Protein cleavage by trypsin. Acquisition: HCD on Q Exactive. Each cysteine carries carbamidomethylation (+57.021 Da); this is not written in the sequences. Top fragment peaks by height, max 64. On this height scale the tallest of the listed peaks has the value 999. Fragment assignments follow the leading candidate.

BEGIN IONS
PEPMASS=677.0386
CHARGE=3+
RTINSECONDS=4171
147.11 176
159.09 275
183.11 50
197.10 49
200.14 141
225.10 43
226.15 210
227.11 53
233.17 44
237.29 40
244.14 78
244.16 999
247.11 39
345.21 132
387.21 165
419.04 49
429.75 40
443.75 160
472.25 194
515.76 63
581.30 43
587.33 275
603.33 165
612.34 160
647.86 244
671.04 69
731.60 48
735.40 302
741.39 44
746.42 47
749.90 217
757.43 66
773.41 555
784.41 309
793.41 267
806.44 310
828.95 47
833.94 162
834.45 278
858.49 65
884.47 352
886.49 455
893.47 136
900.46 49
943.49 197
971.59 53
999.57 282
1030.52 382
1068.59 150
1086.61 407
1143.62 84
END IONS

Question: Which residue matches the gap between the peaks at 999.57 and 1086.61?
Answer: The two peaks differ by 87.04; this matches serine (S), residue mass 87.03.

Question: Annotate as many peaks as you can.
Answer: 147.11 y1 +K; 244.16 y2 +P; 345.21 y3 +T; 735.40 y7; 806.44 y8 +A; 943.49 y9 +H; 472.25 y9 2+; 1030.52 y10 +S; 515.76 y10 2+; 1143.62 y11 +I; 244.14 b2 +SR; 587.33 b5 +FPV; 773.41 b6 +W; 387.21 b6 2+; 886.49 b7 +I; 443.75 b7 2+; 999.57 b8 +I; 1086.61 b9 +S; 612.34 b10 2+ +H; 647.86 b11 2+ +A; 749.90 b13 2+ +GF; 793.41 b14 2+ +S; 893.47 b16 2+ +VT; 226.15 y2-H2O; 227.11 b2-NH3; 1068.59 b9-H2O; 603.33 b10-H2O 2+; 741.39 b13-NH3 2+; 784.41 b14-H2O 2+; 833.94 b15-H2O 2+; 884.47 b16-H2O 2+; 858.49 a7; 671.04 precursor-H2O 3+; 197.10 internal-SH-CO; 225.10 internal-SH; 159.09 imm W; 834.45 b15-H2O 2+ isotope

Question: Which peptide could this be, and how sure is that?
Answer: SRFPVWIISHAGFSVTPK, probability 0.99